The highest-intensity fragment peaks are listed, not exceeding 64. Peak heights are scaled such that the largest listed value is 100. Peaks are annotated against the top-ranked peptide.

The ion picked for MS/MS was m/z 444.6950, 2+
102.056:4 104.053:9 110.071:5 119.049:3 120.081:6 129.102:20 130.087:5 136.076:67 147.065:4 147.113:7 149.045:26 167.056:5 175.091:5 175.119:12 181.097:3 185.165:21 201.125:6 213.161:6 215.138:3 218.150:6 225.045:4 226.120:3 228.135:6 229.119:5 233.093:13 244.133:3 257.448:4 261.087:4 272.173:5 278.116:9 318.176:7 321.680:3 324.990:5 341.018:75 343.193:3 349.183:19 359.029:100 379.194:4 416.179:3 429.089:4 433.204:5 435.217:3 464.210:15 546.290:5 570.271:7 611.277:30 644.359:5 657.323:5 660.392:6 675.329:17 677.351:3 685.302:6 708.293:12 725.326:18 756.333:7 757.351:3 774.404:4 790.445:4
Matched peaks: 175.119 y1 +R, 349.183 y3 +SS, 464.210 y4 +D, 611.277 y5 +F, 725.326 y6 +N, 278.116 b2 +YN, 708.293 y6-17, 261.087 b2-17, 120.081 Imm-F, 136.076 Imm-Y
Leading candidate: YNFDSSR
Confidence: firm
Other possibilities: nothing close
Mods: none; Precursor mass error: -2.1 ppm; Share of listed intensity explained: 29%; Cleavages seen: 5 of 6; Protein's organism: Mus musculus; Measured neutral mass: 887.375 Da

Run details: Sample species: Mus musculus. Digested with trypsin. Note that the data were acquired on Orbitrap Exploris 480 with HCD fragmentation.